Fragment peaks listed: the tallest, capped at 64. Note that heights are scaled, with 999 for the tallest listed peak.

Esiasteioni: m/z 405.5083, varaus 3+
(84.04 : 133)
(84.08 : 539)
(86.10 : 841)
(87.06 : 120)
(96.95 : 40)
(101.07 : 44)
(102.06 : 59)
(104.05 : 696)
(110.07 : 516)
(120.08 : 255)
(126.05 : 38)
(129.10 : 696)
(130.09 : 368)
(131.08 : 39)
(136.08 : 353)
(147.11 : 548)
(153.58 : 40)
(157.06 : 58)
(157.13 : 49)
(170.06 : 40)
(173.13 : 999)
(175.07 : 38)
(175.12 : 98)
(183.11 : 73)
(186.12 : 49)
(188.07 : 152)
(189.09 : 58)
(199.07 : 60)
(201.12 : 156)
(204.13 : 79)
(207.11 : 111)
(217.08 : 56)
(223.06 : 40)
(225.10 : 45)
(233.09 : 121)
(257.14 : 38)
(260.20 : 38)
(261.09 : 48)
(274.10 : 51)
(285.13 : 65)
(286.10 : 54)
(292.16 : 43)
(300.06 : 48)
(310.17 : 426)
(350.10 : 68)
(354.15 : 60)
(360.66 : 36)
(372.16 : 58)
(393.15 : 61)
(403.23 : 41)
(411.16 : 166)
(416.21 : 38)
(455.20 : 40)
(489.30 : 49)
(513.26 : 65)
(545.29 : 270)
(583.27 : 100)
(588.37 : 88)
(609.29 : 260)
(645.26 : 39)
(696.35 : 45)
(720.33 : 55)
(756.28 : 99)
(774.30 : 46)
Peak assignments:
  147.11 y1 +K
  310.17 y2 +Y
  583.27 y5 +SAD
  720.33 y6 +H
  360.66 y6²⁺
  261.09 b2 +ME
  129.10 y1-H2O
  130.09 y1-NH3
  292.16 y2-H2O
  233.09 a2
  274.10 SAD internal
  372.16 SFH internal
  411.16 HSAD internal
  84.04 imm. E-H2O
  84.08 imm. K-NH3
  102.06 imm. E
  104.05 imm. M
  110.07 imm. H
  120.08 imm. F
  136.08 imm. Y
Best match: MESFHSADYK (confidence 98%)
Modifications: none; Formula: C53H75N13O18S; Backbone bonds with an ion: 5 of 9; Taxon: Nitrospira moscoviensis

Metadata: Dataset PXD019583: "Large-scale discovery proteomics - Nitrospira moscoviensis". Sampled organism(s): Nitrospira moscoviensis. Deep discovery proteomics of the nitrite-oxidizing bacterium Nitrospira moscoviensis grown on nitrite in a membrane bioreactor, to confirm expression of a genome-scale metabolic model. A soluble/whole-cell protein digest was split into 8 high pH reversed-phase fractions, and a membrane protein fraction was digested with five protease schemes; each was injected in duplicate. Sample details: run type: fraction series; strain: M-1; genome: NZ_CP011801.1; material: cells; medium: NOB mineral salts medium with nitrite; setting: membrane bioreactor, steady state; extract: soluble protein fraction, high pH reversed-phase fractionated; fraction: high pH fraction 2. Protein cleavage by trypsin. The instrument used was Q Exactive.